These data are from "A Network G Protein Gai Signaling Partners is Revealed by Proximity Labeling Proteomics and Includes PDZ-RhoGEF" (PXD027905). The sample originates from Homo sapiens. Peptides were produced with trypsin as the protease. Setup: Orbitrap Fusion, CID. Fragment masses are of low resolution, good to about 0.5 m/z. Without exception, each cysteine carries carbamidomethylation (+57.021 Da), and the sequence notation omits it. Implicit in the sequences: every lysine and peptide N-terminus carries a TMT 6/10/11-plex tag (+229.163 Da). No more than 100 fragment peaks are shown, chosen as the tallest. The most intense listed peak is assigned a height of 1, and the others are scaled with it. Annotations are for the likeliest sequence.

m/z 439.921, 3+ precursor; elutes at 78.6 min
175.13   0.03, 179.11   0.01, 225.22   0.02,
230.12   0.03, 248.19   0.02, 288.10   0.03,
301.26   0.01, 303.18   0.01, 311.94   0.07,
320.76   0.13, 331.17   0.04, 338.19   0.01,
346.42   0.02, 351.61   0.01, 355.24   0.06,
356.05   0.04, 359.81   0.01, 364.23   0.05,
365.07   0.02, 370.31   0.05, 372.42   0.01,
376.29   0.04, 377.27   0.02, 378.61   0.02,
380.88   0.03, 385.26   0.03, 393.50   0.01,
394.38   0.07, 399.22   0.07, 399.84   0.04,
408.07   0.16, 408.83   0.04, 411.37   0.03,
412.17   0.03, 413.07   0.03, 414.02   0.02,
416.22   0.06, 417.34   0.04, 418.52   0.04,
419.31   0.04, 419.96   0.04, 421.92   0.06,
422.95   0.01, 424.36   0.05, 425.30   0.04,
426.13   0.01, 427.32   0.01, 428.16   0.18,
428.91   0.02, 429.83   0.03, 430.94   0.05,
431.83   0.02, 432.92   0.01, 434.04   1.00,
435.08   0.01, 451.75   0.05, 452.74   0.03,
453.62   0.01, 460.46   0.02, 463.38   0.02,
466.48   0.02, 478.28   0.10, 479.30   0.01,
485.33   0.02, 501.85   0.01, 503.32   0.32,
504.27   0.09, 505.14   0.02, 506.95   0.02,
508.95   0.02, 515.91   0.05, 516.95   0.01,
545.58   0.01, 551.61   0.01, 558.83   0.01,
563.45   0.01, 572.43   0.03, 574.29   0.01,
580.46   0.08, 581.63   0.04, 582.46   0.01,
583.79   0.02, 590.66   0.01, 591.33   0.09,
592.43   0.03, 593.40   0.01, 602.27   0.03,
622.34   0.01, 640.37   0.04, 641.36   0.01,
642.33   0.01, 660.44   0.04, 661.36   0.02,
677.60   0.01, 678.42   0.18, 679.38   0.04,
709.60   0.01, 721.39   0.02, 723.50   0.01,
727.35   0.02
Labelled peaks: y1 +R 175.13, y2 +L 288.10, y3 +Q 416.22, y4 +S 503.32, y5 +H 640.37, y5^2+ 320.76, y6 +S 727.35, y6^2+ 364.23, b2 +FT 478.28, b3 +L 591.33, b4 +S 678.42, b5^2+ +H 408.07, b6^2+ +S 451.75, precursor-H2O^3+ 434.04, b2 isotope 479.30, y4 isotope 504.27, b3 isotope 592.43, y5 isotope 641.36, b4 isotope 679.38
Candidates:
1. FTLSHSQLR (secure)
Mods: only the fixed ones
Chemical formula: C56[13C]4H97N16[15N]O16
Calculated monoisotopic mass: 1316.7404 Da
Intensity explained: 52%
From protein: E1A-binding protein p400 (EP400, Q96L91)
Location: 1635-1643
Neutral mass: 1316.741 Da